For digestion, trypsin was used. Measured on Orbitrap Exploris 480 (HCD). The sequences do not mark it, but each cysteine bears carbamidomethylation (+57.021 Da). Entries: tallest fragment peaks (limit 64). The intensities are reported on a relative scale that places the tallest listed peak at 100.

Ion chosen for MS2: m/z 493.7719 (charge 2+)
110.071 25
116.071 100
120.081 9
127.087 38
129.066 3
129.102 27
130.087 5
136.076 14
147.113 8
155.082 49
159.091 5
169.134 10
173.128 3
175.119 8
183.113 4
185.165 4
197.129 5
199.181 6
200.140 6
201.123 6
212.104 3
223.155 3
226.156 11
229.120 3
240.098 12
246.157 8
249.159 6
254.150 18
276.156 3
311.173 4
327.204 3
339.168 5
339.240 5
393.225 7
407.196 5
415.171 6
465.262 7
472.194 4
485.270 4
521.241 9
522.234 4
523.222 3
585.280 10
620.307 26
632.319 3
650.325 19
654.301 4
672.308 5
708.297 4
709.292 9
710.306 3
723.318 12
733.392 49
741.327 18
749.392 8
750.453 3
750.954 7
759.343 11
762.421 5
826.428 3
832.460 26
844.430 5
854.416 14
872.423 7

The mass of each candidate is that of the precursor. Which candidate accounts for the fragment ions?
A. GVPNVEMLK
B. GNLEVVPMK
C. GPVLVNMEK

C fits best. Matched b and y ions: 4 for A, 2 for B and 10 for C.

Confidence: very high, 99%
Ion assignments: 147.113: y_1, 276.156: y_2, 407.196: y_3, 521.241: y_4, 620.307: y_5, 733.392: y_6, 832.460: y_7, 465.262: y_8++, 155.082: b_2, 254.150: b_3, 129.102: y_1-H2O, 130.087: y_1-NH3, 127.087: a_2, 226.156: a_3, 327.204: internal-LVN